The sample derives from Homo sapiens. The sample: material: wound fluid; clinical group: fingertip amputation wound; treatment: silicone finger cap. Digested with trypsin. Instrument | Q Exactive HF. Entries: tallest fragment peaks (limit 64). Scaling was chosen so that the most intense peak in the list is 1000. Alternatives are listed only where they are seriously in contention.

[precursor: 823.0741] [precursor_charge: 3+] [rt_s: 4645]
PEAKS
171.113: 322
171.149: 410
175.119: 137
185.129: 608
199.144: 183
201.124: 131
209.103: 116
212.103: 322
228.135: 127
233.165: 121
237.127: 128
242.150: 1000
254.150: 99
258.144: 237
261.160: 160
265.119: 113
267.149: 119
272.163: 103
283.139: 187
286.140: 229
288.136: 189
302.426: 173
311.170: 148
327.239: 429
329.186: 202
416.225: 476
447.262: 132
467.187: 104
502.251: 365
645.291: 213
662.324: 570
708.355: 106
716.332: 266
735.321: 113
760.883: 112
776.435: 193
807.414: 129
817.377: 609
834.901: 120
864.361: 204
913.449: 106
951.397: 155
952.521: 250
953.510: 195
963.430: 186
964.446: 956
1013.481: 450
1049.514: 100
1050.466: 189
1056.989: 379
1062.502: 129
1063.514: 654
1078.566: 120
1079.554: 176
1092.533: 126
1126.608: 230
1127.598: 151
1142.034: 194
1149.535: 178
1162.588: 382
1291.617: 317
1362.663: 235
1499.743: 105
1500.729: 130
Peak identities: 171.113 int LG, 171.149 int VV-CO, 175.119 y1, 185.129 b2, 199.144 int VV, 201.124 int IS, 209.103 int HA, 242.150 b3, 258.144 int GIS, 416.225 y4, 447.262 int VVFT, 467.187 int EHAE, 645.291 y6, 716.332 y7, 735.321 int PFH(+15.99)EHA, 817.377 y8, 964.446 y9, 1013.481 y18^2+, 1056.989 y19^2+, 1063.514 y10, 1142.034 y21^2+, 1162.588 y11, 1291.617 y12, 1362.663 y13, 1499.743 y14
Best hit: ALGISPFH(+15.99)EHAEVVFTANDSGPR, doubtful, 30%; alternatively ALGISP(+15.99)FHEHAEVVFTANDSGPR, doubtful, 20%; alternatively ALGISPFHEH(+15.99)AEVVFTANDSGPR, doubtful, 20%
The doubt is over which residue is modified.